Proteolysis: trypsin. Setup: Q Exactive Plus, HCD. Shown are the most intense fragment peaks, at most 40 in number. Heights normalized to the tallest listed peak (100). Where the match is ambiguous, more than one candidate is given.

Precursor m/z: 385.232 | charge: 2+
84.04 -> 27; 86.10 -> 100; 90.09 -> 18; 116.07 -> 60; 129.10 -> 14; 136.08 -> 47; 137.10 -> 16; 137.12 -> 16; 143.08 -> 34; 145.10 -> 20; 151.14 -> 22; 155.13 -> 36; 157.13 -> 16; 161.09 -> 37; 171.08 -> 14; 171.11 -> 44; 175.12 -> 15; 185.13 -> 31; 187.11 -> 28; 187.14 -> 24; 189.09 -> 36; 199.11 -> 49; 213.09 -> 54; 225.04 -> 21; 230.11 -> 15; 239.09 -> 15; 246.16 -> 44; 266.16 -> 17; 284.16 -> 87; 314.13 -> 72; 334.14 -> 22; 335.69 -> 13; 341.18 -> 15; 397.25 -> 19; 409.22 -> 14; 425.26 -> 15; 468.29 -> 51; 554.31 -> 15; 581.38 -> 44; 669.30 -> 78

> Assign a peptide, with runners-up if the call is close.
STLAELK[+8.0142] - 98%

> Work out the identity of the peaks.
imm(E-H2O) = 84.04 | imm(L/I) = 86.10 | y1-H2O = 137.12 | y1 = 155.13 | a2 = 161.09 | b2-H2O = 171.08 | b2 = 189.09 | b3-H2O = 284.16 | y3 = 397.25 | y4 = 468.29 | y5 = 581.38

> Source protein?
Mitotic checkpoint serine/threonine-protein kinase BUB1 beta (BUB1B, O60566), residues 225 to 231.

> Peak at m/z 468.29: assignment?
The identity of the m/z 468.29 peak is y4: the last 4 residues (AELK), charge 1+.